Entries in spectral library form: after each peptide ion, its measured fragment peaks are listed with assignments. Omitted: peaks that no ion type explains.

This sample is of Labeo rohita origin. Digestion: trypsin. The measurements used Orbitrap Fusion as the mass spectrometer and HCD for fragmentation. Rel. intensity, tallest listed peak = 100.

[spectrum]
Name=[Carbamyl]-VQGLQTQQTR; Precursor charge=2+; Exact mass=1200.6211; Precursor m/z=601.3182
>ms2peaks
101.070 | 21 <immonium Q> / 115.085 | 21 <a1> / 143.080 | 13 <b1> / 175.117 | 33 <y1> / 271.138 | 18 <b2> / 276.164 | 10 <y2> / 299.168 | 13 <internal-QGL> / 311.133 | 9 <b3-NH3> /
328.159 | 54 <b3> / 404.222 | 15 <y3> / 521.271 | 36 <y9-H2O(2+)> / 530.272 | 9 <y9(2+)> / 532.278 | 27 <y4> / 592.793 | 31 <p-NH3(2+)> / 633.325 | 53 <y5> / 744.357 | 14 <y6-NH3> /
761.384 | 72 <y6> / 874.469 | 18 <y7> / 931.485 | 100 <y8> / 1042.524 | 13 <y9-NH3> / 1059.535 | 10 <y9>
ID confidence: 90%

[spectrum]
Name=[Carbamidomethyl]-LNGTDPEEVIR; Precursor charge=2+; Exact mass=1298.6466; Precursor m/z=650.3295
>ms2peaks
102.054 | 7 <immonium E> / 143.116 | 100 <a1> / 175.117 | 22 <y1> / 285.153 | 17 <b2> / 288.200 | 5 <y2> / 342.175 | 9 <b3> / 371.706 | 8 <y6(2+)> / 641.323 | 6 <p-H2O(2+)> /
742.403 | 95 <y6> / 857.426 | 16 <y7> / 958.482 | 11 <y8> / 1015.493 | 37 <y9> / 1112.511 | 10 <y10-NH3> / 1129.538 | 31 <y10>
ID confidence: 85%